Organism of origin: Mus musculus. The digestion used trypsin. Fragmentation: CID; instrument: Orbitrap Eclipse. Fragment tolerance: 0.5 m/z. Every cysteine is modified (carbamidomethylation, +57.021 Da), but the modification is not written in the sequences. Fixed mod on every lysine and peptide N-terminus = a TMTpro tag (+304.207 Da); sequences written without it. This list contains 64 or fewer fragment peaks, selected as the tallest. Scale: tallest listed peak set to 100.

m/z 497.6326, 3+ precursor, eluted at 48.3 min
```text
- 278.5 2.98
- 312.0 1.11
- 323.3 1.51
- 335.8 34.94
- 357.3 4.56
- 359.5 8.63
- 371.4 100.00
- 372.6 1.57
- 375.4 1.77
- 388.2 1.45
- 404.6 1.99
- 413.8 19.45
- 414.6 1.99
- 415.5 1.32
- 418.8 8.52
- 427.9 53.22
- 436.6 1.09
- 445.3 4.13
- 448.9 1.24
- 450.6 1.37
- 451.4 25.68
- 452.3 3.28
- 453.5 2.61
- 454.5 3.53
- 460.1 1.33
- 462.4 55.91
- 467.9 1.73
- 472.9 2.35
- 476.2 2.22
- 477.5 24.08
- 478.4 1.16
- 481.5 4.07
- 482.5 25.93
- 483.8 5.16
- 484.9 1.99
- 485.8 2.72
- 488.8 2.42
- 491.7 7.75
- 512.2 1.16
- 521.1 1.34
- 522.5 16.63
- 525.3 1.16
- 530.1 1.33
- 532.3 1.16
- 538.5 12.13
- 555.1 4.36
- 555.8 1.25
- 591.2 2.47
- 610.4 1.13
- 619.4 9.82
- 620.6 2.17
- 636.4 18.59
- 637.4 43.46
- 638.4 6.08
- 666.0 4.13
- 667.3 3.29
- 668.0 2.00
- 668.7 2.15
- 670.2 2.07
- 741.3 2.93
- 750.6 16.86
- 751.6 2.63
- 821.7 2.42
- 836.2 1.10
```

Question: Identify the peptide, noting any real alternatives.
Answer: LHDALS[+27.9949]AK, probability 90%

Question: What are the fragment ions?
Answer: b4 2+ 371.4 | b5 2+ 427.9 | y3 637.4 | b3 2+ 335.8 | y1 451.4 | y4 750.6 | y2 522.5 | y3-H2O 619.4 | b5-H2O 2+ 418.8 | y3 13C 638.4 | y1 13C 452.3 | y4 13C 751.6 | y5 821.7

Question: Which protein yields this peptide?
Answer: Fumarate hydratase, mitochondrial (Fh, P97807), residues 211 to 218.

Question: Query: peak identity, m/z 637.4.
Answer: The peak at m/z 637.4 comes from y3, that is, the last 3 residues (SAK), charge 1+.

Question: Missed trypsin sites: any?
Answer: No.

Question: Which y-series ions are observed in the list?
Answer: y1, y2, y3, y4 and y5.